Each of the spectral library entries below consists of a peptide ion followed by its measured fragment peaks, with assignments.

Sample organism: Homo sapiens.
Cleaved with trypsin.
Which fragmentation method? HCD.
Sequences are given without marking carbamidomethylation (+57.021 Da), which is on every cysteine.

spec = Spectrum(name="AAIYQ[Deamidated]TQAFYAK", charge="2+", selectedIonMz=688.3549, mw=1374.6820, peaks={110.072: 4, 115.087: (12, "a2"), 120.082: (8, "Imm-F"), 120.211: 3, 129.103: (29, "y1-H2O"), 130.087: (12, "y1-NH3"), 136.076: (100, "Imm-Y"), 143.082: (13, "b2"), 147.113: (40, "y1"), 152.921: 4, 156.758: 4, 157.133: 5, 160.095: 4, 162.674: 4, 175.120: 6, 181.098: 9, 190.147: 5, 199.108: 5, 199.181: 7, 200.103: (6, "int. QA"), 200.139: (6, "y2-H2O"), 201.125: (9, "y2-NH3"), 202.378: 5, 211.145: 53, 218.151: (44, "y2"), 220.853: 5, 230.114: (7, "int. TQ"), 235.107: (7, "int. YA"), 249.160: (60, "int. IY-CO"), 256.166: (73, "b3"), 261.124: 6, 265.120: (9, "int. YQ[Deamidated]-CO"), 277.156: (10, "int. IY"), 283.144: (6, "int. FY-CO"), 292.131: 12, 293.114: (26, "int. YQ[Deamidated]"), 301.153: (7, "int. TQA"), 311.140: (8, "int. FY"), 323.137: 10, 341.146: 8, 374.210: 7, 381.214: (70, "y3"), 391.236: 11, 467.925: 7, 493.209: 7, 528.287: (51, "y4"), 559.259: 8, 573.239: 8, 599.321: (32, "y5"), 710.355: (8, "y6-NH3"), 727.379: (24, "y6"), 727.785: 7, 828.427: (95, "y7"), 849.867: 8, 902.382: 8, 939.464: (26, "y8-H2O"), 957.469: (70, "y8"), 1102.503: 8, 1119.549: 26, 1120.542: (81, "y9"), 1249.993: 8})
Estimated confidence: probable, 85%
Runners-up: AAIYQTQAFYAK picked at isotope +1 (outside chance, 5%)